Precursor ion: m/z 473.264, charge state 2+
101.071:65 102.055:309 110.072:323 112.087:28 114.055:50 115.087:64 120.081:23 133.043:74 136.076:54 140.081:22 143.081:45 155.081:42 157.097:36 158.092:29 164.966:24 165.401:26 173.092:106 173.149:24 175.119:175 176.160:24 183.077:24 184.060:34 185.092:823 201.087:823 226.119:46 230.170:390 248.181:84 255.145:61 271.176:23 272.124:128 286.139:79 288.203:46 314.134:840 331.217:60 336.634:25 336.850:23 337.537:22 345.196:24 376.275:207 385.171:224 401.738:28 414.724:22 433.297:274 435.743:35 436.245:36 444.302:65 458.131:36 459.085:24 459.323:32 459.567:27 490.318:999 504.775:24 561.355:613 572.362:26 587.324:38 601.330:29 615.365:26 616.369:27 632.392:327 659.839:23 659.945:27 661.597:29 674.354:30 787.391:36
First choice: (+42.01)-AAEAAGGK(+229.16)
Probability correct: 0.99
PTMs: acetylation on the N-terminus and a TMT 6/10/11-plex tag on K8
Formula: C37[13C]4H69N10[15N]O14
Calculated monoisotopic mass: 944.5130 Da
Matched intensity: 76%
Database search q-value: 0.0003
From protein: Exocyst complex component 4 (Exoc4, O35382)
Measured neutral mass: 944.513 Da
Order taken from the database: none
Assigned peaks: 490.318 is y3, 314.134 is b3, 201.087 is int(AE), 185.092 is b2, 561.355 is y4, 230.170 is intact tag, 632.392 is y5, 102.055 is imm E, 433.297 is y2, 385.171 is b4, 376.275 is y1, 272.124 is int(AEA), 173.092 is int(AE-CO), 286.139 is a3, 115.087 is int(AA-CO), 114.055 is b1, 143.081 is int(AA), 157.097 is a2, 615.365 is y5-NH3, 183.077 is int(AE-H2O)

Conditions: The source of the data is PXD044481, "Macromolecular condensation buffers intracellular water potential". organism=Mus musculus. Experimental condition: material: primary lung fibroblasts; tmt channels: control, hypoosmotic, hyperosmotic, low temperature, high temperature (duplicates) mixed in one run. Peptides were generated by digestion with trypsin. Data were collected with HCD fragmentation on Q Exactive.